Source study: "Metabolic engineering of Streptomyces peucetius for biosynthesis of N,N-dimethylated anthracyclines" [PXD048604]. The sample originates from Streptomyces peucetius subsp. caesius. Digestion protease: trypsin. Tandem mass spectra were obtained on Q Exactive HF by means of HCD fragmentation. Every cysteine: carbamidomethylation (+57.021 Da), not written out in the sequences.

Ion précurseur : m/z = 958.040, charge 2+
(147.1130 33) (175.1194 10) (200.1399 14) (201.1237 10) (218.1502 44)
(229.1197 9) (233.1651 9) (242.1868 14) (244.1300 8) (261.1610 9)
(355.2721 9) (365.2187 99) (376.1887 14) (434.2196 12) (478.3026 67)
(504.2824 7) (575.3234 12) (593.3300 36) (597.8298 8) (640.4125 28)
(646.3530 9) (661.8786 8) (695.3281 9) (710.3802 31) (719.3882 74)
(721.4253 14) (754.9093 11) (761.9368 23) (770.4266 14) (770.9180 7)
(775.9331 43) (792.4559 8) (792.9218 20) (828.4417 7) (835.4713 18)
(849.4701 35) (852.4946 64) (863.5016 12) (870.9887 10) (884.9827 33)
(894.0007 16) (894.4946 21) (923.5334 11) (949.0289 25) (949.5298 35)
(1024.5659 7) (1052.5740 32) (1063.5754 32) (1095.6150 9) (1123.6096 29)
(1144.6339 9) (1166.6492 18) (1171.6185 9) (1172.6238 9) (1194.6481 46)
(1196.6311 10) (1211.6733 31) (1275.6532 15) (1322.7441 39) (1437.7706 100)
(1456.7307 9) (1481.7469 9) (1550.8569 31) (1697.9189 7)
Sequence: IKIERPDAEAAKDIFAK (confidence 98%)
Elemental formula: C86H143N23O26; Intensity explained: 83%; Bonds covered: 13 of 16; Neutral mass: 1914.065 Da; Residues whose order the peaks leave open: I1-K2, E4-R5, P6-D7
Interpreted peaks: 147.1130 y1, 218.1502 y2, 365.2187 y3, 478.3026 y4, 593.3300 y5, 721.4253 y6, 792.4559 y7, 863.5016 y8, 1063.5754 y10, 1275.6532 y12, 242.1868 b2, 355.2721 b3, 640.4125 b5, 852.4946 b7, 923.5334 b8, 1052.5740 b9, 1123.6096 b10, 1194.6481 b11, 597.8298 b11²⁺, 1322.7441 b12, 661.8786 b12²⁺, 1437.7706 b13, 719.3882 b13²⁺, 1550.8569 b14, 775.9331 b14²⁺, 1697.9189 b15, 849.4701 b15²⁺, 884.9827 b16²⁺, 200.1399 y2-H2O, 201.1237 y2-NH3, 575.3234 y5-H2O, 828.4417 y15-H2O²⁺, 835.4713 b7-NH3, 710.3802 b13-H2O²⁺, 1095.6150 a10, 1166.6492 a11, 949.0289 prec-H2O²⁺, 949.5298 prec-NH3²⁺, 229.1197 internal DI, 233.1651 internal IF-CO, 244.1300 internal KD, 261.1610 internal IF, 376.1887 internal DIF, 504.2824 internal KDIF